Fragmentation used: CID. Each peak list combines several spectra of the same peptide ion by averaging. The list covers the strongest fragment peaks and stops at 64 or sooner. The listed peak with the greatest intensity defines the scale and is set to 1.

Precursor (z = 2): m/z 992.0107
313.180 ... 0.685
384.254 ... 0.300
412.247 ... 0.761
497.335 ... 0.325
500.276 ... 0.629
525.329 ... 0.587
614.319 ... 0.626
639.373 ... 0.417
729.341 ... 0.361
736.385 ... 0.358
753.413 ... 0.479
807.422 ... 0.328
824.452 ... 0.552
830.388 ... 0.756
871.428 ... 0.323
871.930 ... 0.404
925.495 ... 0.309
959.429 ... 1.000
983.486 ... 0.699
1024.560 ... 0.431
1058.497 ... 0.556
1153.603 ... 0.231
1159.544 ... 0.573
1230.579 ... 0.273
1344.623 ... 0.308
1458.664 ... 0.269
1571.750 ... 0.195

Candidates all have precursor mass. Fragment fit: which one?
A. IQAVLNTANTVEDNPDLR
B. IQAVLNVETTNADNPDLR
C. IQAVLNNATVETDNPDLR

The answer is C. Matched b and y ions stand at 13 for A, 11 for B and 21 for C.

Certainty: 0.99
Fragment ions: b3 313.18; a4 384.25; b4 412.25; a5 497.34; y4 500.28; b5 525.33; y5 614.32; b6 639.37; y6 729.34; b7-NH3 736.39; b7 753.41; b8-NH3 807.42; b8 824.45; y7 830.39; y16(2+) 871.43; y16(2+)+i 871.93; b9 925.50; y8 959.43; p-NH3(2+) 983.49; b10 1024.56; y9 1058.50; b11 1153.60; y10 1159.54; y11 1230.58; y12 1344.62; y13 1458.66; y14 1571.75